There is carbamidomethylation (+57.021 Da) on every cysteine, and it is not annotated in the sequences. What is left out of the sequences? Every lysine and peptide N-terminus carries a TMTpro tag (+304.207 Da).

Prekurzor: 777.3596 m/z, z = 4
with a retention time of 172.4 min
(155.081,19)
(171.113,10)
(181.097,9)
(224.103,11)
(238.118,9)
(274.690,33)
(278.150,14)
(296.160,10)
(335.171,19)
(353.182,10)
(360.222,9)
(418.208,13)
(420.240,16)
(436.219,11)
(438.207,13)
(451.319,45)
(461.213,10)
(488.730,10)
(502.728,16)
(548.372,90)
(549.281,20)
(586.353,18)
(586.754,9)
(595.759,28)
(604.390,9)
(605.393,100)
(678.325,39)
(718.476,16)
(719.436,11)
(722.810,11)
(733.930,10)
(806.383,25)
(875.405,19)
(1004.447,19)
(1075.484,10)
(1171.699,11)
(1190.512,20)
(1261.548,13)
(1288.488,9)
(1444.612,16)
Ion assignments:
- y1 +K, 451.319
- y2 +P, 548.372
- y2 2+, 274.690
- y3 +G, 605.393
- y4 +L, 718.476
- y9, 1171.699
- y9 2+, 586.353
- y12 2+ +PPT, 733.930
- b1 +D, 420.240
- b2 +E, 549.281
- b3 +E, 678.325
- b4 +Q, 806.383
- b8, 1288.488
- b5-H3PO4, 875.405
- b6-H3PO4, 1004.447
- b7-H3PO4, 1075.484
- b8-H3PO4, 1190.512
- b9-H3PO4, 1261.548
- internal-GP, 155.081
- internal-LG, 171.113
- internal-PPT-H2O, 278.150
- internal-PPT, 296.160
- internal-GPPT, 353.182
Likeliest peptide: DEEQS[Phospho]EADAGS[Phospho]GPPTPGPTTLGPK - 80%; else DEEQS[Phospho]EADAGSGPPT[Phospho]PGPTTLGPK - 15%
From protein: Helicase SRCAP (SRCAP, Q6ZRS2)
Position in protein: 558-581
Protein's organism: Homo sapiens
Observed mass: 3105.409 Da

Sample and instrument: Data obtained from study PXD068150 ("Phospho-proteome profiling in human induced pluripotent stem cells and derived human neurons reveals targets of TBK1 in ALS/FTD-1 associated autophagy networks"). organism=Homo sapiens. The sample: method: TMTpro 18-plex, Orbitrap HCD MS2. Protease for the digest: trypsin. Method used for fragmentation: HCD.